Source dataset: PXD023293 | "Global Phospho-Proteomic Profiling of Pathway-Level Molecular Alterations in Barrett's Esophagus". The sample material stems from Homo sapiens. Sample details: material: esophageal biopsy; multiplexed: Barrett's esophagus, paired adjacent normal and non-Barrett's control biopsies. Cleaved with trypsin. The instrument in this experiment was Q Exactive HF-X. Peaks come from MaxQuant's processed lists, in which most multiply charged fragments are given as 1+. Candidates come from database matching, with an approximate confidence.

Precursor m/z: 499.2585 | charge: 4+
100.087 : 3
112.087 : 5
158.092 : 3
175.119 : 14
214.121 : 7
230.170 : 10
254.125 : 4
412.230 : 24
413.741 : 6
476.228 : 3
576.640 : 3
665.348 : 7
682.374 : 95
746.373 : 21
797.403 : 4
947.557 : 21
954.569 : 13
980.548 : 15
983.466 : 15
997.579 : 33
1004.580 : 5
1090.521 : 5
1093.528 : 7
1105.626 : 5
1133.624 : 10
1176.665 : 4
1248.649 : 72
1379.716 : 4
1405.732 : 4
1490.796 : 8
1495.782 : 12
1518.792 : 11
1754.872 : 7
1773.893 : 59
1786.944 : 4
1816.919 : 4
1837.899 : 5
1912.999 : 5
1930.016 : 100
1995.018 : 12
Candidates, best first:
  [TMT6plex]-STK[TMT6plex]GDGEDNRPGM[Oxidation]R, highly likely, 90%
Elemental formula: C74[13C]8H138N24[15N]2O29S
Matched intensity: 51%
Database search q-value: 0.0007
From protein: Muskelin (MKLN1, Q9UL63)
Taxon: Homo sapiens
Neutral mass: 1993.005 Da
Order not shown by the fragments: S1-D5, N9-R10, P11-M13
Peak identities:
175.119 → y1
476.228 → y4
746.373 → y6
947.557 → b5
1004.580 → b6
1133.624 → b7
1248.649 → b8
1518.792 → b10
158.092 → y1-NH3
412.230 → y4-CH4SO
682.374 → y6-CH4SO
797.403 → y7-CH4SO
983.466 → y9-CH4SO
1105.626 → a7
1490.796 → a10
665.348 → prec³⁺
112.087 → R-NH3 immonium
230.170 → tag ion